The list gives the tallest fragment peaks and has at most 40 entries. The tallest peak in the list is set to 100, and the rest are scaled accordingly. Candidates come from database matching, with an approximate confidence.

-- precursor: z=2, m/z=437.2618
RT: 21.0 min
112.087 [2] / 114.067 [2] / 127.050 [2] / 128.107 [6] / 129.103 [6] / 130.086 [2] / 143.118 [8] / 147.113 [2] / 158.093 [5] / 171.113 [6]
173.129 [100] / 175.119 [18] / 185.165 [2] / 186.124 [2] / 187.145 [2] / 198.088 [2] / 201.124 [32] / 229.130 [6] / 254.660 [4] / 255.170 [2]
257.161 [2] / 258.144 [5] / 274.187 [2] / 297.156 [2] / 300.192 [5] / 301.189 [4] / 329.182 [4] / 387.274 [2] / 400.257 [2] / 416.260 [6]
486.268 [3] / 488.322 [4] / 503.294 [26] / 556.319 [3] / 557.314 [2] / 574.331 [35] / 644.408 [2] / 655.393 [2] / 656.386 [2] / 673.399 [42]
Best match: SIVASGLAR
Match probability: 0.99
Modifications: none
Elemental formula: C37H68N12O12
Theoretical neutral mass: 872.5080 Da
Mass error: +1.2 ppm
Intensity explained: 84%
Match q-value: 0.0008
Protein: S-adenosylmethionine synthase 4 (METK4, Q9LUT2)
Location: 292-300
Species: Arabidopsis thaliana
Order not shown by the fragments: S1-I2, G6-A8
Annotated peaks: 112.087 [imm(R-NH3)], 143.118 [int. VA-CO], 158.093 [y1-NH3], 171.113 [int. VA], 173.129 [a2], 175.119 [y1], 201.124 [b2], 229.130 [y2-NH3], 258.144 [int. VAS], 300.192 [b3], 329.182 [int. ASGL], 416.260 [y4], 486.268 [y5-NH3], 503.294 [y5], 556.319 [y6-H2O], 574.331 [y6], 655.393 [y7-H2O], 673.399 [y7]

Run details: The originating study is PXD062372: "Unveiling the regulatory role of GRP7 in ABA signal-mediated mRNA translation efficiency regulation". organism=Arabidopsis thaliana. Sample conditions: material: seedlings, 3 days old; strain: Col-0; genotype: pACTIN2::FLAG-eL18y transgenic; extract: anti-FLAG immunoprecipitate; method: in-gel digest, nanoLC-MS/MS Q Exactive. The proteins underwent trypsin digestion. Tandem mass spectra were obtained by HCD.